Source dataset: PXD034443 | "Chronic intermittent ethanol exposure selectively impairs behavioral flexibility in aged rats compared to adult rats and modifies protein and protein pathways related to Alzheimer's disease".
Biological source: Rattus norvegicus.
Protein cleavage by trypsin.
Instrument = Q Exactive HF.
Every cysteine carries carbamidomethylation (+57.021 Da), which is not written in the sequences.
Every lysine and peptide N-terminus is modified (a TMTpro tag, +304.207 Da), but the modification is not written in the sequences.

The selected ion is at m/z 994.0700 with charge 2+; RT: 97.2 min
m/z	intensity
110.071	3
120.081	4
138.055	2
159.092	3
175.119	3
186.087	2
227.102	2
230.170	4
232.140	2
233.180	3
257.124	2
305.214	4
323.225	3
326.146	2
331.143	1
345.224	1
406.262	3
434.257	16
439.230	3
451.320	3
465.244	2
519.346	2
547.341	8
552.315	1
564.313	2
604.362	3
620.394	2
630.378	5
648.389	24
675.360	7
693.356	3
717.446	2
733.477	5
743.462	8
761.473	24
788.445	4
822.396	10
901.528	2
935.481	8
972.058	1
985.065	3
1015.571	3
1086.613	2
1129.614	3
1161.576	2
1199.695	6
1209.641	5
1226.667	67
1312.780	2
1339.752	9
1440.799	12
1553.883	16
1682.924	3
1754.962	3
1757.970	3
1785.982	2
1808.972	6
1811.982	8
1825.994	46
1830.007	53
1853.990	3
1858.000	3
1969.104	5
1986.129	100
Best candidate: ELTIPNNLIGCIIGR - 99%
Mods: only the fixed ones
Formula: C81[13C]7H152N22[15N]2O25S
Calculated mass: 1986.1257 Da
Precursor error: -0.1 ppm
Explained intensity: 46%
Cleavages seen: 12 of 14
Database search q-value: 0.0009
Organism: Rattus norvegicus
Precursor neutral mass: 1986.125 Da
Specificity: one end was not made by the enzyme
Residues whose order the peaks leave open: G10-I12
Assignments:
y1	175.119
y2	232.140
intact tag	305.214
internal PNN	326.146
internal IGC	331.143
y3	345.224
a1	406.262
b1	434.257
internal IPNN	439.230
a2	519.346
b2	547.341
internal PNNLI	552.315
a3	620.394
b3-H2O	630.378
b3	648.389
y6	675.360
a4	733.477
b4-H2O	743.462
b4	761.473
y7	788.445
y8	901.528
parent-H2O(2+)	985.065
y9	1015.571
b7	1086.613
y10	1129.614
b8	1199.695
y11-NH3	1209.641
y11	1226.667
b9	1312.780
y12	1339.752
y13	1440.799
y14	1553.883